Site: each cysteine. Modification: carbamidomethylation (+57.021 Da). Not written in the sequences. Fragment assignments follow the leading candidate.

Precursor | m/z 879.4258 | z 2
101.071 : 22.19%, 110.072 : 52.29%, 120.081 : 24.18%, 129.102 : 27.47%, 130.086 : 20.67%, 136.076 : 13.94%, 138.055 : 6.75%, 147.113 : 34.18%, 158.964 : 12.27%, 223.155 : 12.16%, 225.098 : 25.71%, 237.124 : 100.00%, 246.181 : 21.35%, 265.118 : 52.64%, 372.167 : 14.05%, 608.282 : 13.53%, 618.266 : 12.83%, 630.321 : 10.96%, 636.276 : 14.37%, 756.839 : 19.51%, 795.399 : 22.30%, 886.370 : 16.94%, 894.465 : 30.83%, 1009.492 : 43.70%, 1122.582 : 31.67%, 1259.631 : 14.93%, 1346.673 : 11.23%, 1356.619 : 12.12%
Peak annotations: 147.113 y1+; 246.181 y2+; 1009.492 y10+; 1122.582 y11+; 1259.631 y12+; 630.321 y12++; 1346.673 y13+; 265.118 b2+; 636.276 b5+; 886.370 b7+; 756.839 b14++; 129.102 y1-H2O+; 130.086 y1-NH3+; 618.266 b5-H2O+; 237.124 a2+; 608.282 a5+; 225.098 internal SH; 372.167 internal FSH; 101.071 Imm-Q; 110.072 Imm-H; 120.081 Imm-F; 136.076 Imm-Y
Putative peptide: TYFSHIDVSPGSAQVK with a sodium ion in place of a proton (+21.982 Da); the site is not settled
How sure: 0.90
Lower-ranked matches: none close
Observed mass: 1756.837 Da

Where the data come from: Organism: Rattus norvegicus. Enzymatic digestion was performed using trypsin.